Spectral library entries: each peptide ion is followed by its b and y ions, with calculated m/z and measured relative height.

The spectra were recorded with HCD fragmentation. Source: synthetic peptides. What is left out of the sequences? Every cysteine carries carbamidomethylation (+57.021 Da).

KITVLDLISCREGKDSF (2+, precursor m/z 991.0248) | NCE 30
166.086: 4 y1, 242.186: 16 b2, 343.234: 25 b3, 442.302: 29 b4, 496.240: 7 y4
553.262: 14 y5, 555.386: 29 b5, 670.413: 42 b6, 682.304: 7 y6, 713.835: 5 y12++
770.377: 12 y13++, 783.497: 27 b7, 807.456: 31 b14++, 838.405: 9 y7, 864.969: 59 b15++
870.435: 68 y15++, 896.582: 28 b8, 908.485: 26 b16++, 926.977: 18 y16++, 983.614: 7 b9
998.436: 18 y8, 1085.468: 100 y9, 1198.552: 52 y10, 1311.636: 44 y11, 1426.663: 38 y12
1539.747: 17 y13

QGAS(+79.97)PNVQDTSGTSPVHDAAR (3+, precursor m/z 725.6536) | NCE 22
175.119: 4 y1, 186.087: 7 b2, 257.124: 7 b3, 317.193: 4 y3, 383.204: 14 y7++
424.123: 15 b4, 426.720: 12 y8++, 432.220: 4 y4, 505.754: 8 y10++, 549.270: 10 y11++
599.794: 20 y12++, 657.308: 22 y13++, 721.337: 73 y14++, 734.287: 4 b7, 765.400: 28 y7
770.871: 18 y15++, 827.893: 5 y16++, 852.432: 9 y8, 862.345: 5 b8, 876.419: 100 y17++
959.918: 17 y18++, 995.437: 5 y19++, 1010.501: 6 y10, 1023.947: 4 y20++

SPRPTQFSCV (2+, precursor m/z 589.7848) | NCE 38
118.086: 11 y1, 185.092: 3 b2, 278.117: 60 y2, 334.180: 10 b6++, 341.193: 31 b3
365.149: 5 y3, 407.714: 6 b7++, 438.246: 1 b4, 451.230: 3 b8++, 539.294: 23 b5
667.352: 100 b6, 814.421: 32 b7, 901.453: 37 b8, 994.477: 2 y8, 1061.483: 5 b9

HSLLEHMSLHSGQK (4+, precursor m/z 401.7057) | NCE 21
147.113: 20 y1, 225.098: 20 b2, 278.646: 10 y5++, 332.193: 10 y3, 338.182: 20 b3
342.171: 40 y9+++, 359.188: 50 b6++, 378.704: 20 y7++, 395.866: 60 b10+++, 419.225: 100 y4
424.708: 10 b7++, 444.224: 60 y8++, 451.266: 30 b4, 468.224: 30 b8++, 486.570: 30 b13+++
489.586: 30 y13+++, 512.753: 50 y9++, 524.766: 20 b9++, 577.275: 10 y10++, 580.309: 40 b5
633.817: 20 y11++

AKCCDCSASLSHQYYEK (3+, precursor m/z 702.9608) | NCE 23
147.113: 10 y1, 200.139: 27 b2, 276.155: 2 y2, 360.170: 7 b3, 434.203: 11 y6++
477.719: 8 y7++, 520.683: 3 b9++, 534.261: 8 y8++, 577.777: 9 y9++, 602.282: 7 y4
635.228: 13 b5, 689.271: 10 b12++, 730.341: 8 y5, 736.827: 31 y12++, 753.300: 10 b13++
794.341: 6 y13++, 834.832: 7 b14++, 867.400: 8 y6, 874.356: 23 y14++, 882.290: 3 b7
916.363: 10 b15++, 954.371: 100 y15++, 980.885: 30 b16++, 1040.359: 3 b9, 1154.548: 4 y9

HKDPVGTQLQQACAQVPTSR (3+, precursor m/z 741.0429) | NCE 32
266.161: 9 b2, 379.711: 6 y7++, 432.222: 9 b8++, 460.251: 100 y4, 552.793: 21 b10++
559.320: 27 y5, 616.823: 18 b11++, 652.341: 18 b12++, 687.378: 24 y6, 732.357: 21 b13++
758.416: 27 y7, 831.904: 9 b15++, 863.437: 18 b8, 881.439: 6 b16++, 918.446: 82 y8
976.521: 12 b9, 989.483: 67 y9, 1104.580: 12 b10, 1117.542: 42 y10, 1245.600: 21 y11
1358.685: 9 y12

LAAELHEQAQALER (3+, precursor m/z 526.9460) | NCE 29
175.119: 7 y1, 185.128: 25 b2, 256.166: 2 b3, 304.162: 4 y2, 385.208: 2 b4
417.246: 5 y3, 488.283: 12 y4, 541.273: 35 y9++, 597.815: 24 y10++, 616.341: 9 y5
662.336: 10 y11++, 687.378: 12 y6, 697.855: 100 y12++, 733.373: 79 y13++, 815.437: 17 y7
892.452: 2 b8, 944.480: 24 y8, 963.489: 2 b9, 1081.538: 10 y9, 1091.548: 1 b10

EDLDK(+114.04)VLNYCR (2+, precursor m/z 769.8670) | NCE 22
175.119: 15 y1, 245.077: 12 b2, 335.150: 31 y2, 498.213: 36 y3, 533.777: 10 y7++
591.290: 20 y8++, 612.256: 77 y4, 647.832: 44 y9++, 705.346: 7 y10++, 715.326: 19 b5
725.340: 100 y5, 814.394: 39 b6, 824.408: 55 y6, 927.478: 29 b7, 1041.521: 12 b8
1066.546: 20 y7, 1181.573: 20 y8, 1204.584: 8 b9

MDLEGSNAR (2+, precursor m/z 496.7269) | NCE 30
175.119: 6 y1, 246.156: 2 y2, 247.075: 60 b2, 360.159: 14 b3, 360.199: 3 y3
373.693: 4 y7++, 447.231: 12 y4, 489.201: 2 b4, 504.252: 100 y5, 633.295: 77 y6
746.379: 54 y7, 861.406: 51 y8

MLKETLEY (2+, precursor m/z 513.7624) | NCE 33
182.081: 100 y1, 245.132: 8 b2, 302.162: 1 b5++, 311.124: 4 y2, 373.227: 4 b3
502.269: 10 b4, 603.317: 14 b5, 716.401: 14 b6, 782.393: 15 y6, 845.444: 7 b7
895.477: 6 y7